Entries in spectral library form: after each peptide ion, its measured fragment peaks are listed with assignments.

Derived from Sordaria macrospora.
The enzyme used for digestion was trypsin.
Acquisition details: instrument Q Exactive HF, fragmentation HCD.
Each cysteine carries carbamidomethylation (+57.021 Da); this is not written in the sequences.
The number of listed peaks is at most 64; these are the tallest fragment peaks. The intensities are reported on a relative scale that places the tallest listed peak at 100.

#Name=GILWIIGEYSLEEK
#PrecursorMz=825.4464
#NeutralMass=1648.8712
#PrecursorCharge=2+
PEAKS
1637.61 11, 1367.68 12, 1366.72 13, 1333.99 24, 1333.64 49,
1180.60 63 (y10), 1067.52 72 (y9), 955.43 13, 954.44 77 (y8), 768.38 15 (y6),
605.32 18 (y5), 470.28 61 (b4), 442.28 11 (a4), 425.26 15, 405.20 12 (y3),
387.19 22 (y3-H2O), 300.17 75 (int. LW), 298.15 10, 284.20 61 (b3), 272.18 63 (int. LW-CO),
267.60 10, 224.49 14, 171.11 41 (b2), 159.09 100 (Imm-W), 143.12 52 (a2),
141.10 17, 136.08 21 (Imm-Y), 132.08 13, 124.32 10
//
Assignment confidence: secure, 99%

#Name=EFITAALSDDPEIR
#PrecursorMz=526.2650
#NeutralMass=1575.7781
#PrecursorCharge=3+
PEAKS
833.41 5, 831.39 21 (y7), 744.35 11 (y6), 633.33 5 (b6), 630.34 2,
629.33 13 (y5), 615.32 4 (b6-H2O), 562.29 2, 544.28 6 (b5-H2O), 520.24 3,
514.30 100 (y4), 514.23 2, 502.23 5, 497.28 5 (y4-NH3), 473.24 7 (b4-H2O),
455.23 14, 431.19 5, 417.24 8 (y3), 372.19 2 (b3-H2O), 357.21 2 (int. ITAA),
348.16 4, 344.19 4, 318.10 4 (int. SDD), 305.10 2, 288.20 33 (y2),
280.11 2, 277.12 7 (b2), 272.12 2, 271.18 2 (y2-NH3), 268.17 3,
261.16 4 (int. FI), 259.11 5 (b2-H2O), 249.12 12 (a2), 244.13 10 (int. TAA), 231.11 10,
227.20 4, 227.10 6 (int. PE), 226.12 2 (int. TAA-H2O), 222.66 4, 218.15 2,
215.14 6 (int. IT), 203.07 9 (int. SD), 201.12 4 (int. LS), 199.11 3 (int. PE-CO), 197.13 6 (int. IT-H2O),
186.09 2, 185.06 2 (int. SD-H2O), 175.12 17 (y1), 175.07 3 (int. SD-CO), 173.13 2 (int. LS-CO),
173.09 11 (int. TA), 159.09 5, 158.09 5 (y1-NH3), 157.13 6, 157.06 4,
147.11 2, 145.10 7 (int. TA-CO), 136.08 6, 130.09 3, 130.07 2,
129.10 6, 120.08 19 (Imm-F), 115.09 2, 110.07 3
//
Assignment confidence: probable, 90%